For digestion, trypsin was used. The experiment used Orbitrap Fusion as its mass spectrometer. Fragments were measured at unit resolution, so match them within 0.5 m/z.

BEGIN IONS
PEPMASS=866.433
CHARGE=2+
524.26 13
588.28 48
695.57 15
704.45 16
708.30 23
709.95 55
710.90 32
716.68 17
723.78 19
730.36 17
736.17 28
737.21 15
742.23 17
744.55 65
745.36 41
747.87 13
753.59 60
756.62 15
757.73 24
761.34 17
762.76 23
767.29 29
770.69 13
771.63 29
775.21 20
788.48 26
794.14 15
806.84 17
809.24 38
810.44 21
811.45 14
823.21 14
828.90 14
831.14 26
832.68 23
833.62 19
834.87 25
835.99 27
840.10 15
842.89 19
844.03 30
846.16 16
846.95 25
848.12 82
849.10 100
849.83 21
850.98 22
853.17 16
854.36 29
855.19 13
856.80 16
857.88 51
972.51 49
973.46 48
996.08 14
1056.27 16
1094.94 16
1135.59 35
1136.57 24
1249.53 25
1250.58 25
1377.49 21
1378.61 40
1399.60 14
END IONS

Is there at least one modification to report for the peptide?
The answer is no.

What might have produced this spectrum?
LLQQNYYTFEVDAK
Estimated confidence: very strong, 99%
Other possibilities: none

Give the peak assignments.
708.30,y6+
753.59,y12++
809.24,y7+
857.88,parent-H2O++
972.51,y8+
1135.59,y9+
1136.57,y9+ iso1
1249.53,y10+
1377.49,y11+
1399.60,b11+

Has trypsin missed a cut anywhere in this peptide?
No.